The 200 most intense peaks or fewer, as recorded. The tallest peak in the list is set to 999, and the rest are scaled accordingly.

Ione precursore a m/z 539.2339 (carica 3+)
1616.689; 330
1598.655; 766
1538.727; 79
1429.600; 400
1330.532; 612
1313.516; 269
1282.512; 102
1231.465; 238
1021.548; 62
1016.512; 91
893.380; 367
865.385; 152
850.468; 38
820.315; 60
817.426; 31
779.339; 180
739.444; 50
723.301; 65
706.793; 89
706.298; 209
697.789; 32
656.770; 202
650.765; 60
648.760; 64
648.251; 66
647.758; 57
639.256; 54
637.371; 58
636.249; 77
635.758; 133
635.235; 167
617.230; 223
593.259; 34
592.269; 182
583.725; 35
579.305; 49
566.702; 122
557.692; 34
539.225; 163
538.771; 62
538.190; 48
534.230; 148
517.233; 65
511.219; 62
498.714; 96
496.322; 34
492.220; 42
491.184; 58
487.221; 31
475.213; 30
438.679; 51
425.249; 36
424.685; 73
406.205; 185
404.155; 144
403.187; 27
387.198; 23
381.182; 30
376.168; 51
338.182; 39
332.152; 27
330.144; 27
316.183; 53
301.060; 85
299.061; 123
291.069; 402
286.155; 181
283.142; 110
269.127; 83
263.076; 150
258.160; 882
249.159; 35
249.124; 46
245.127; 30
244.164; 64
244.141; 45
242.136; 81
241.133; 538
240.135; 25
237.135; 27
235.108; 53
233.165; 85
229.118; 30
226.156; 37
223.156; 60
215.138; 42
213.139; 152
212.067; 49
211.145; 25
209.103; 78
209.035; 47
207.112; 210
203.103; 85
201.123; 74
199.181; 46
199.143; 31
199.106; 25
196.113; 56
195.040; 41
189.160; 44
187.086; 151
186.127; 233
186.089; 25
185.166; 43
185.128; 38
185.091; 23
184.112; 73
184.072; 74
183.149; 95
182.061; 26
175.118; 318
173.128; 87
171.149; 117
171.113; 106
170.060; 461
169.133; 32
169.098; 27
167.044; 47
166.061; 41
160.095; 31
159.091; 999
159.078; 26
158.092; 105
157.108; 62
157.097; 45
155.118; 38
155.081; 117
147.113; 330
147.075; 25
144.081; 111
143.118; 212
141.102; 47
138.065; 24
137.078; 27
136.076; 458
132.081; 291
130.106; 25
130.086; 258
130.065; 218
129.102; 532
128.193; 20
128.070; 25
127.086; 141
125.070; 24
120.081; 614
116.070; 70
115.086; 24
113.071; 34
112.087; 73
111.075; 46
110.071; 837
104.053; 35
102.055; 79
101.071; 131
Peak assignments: 102.055 [imm(E)] | 104.053 [imm(M)] | 112.087 [imm(R-NH3)] | 157.108 [y1-H2O+] | 158.092 [y1-NH3+] | 159.091 [imm(W)] | 160.095 [imm(W) M+1] | 175.118 [y1+] | 244.141 [y2-H2O+] | 245.127 [y2-NH3+] | 258.160 [a2+] | 286.155 [b2+] | 332.152 [y3-NH3+] | 406.205 [y4+] | 517.233 [y5-H2O+] | 557.692 [y11-H2O++] | 566.702 [y11++] | 592.269 [y6+] | 656.770 [y13-H2O++] | 706.298 [y14-H2O++] | 723.301 [y7+] | 779.339 [b7+] | 865.385 [a8+] | 893.380 [b8+] | 1231.465 [y12+] | 1313.516 [y13-NH3+] | 1330.532 [y13+] | 1429.600 [y14+]
Likeliest peptide: WVVVGAENMGEGSSR plus a calcium ion in place of two protons (+37.947 Da), site not determined
Estimated probability: 90%
Protein: Aconitate hydratase, mitochondrial (DASC09_030410, A0AAV5QMB7)
Residues: 659-673

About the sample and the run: The analysed material came from Saccharomycopsis capsularis. The study asks whether the tRNA-Leu(CAG) gene retained in Saccharomycopsis yeasts takes part in translation of CUG codons, which are normally read as serine. This dataset holds proteomics of S. capsularis strain CBS5638 grown vegetatively, with peptide fractions and a whole cell lysate analysed to check whether CUG sites are translated as Ser or Leu. Recorded for this sample: strain: CBS5638; material: cells; time: 3 days (vegetative growth); medium: YPD agar. Enzyme used for proteolysis: trypsin. Instrument used: Q Exactive. Fragment m/z values are singly charged equivalents where a charge could be assigned, and as recorded otherwise.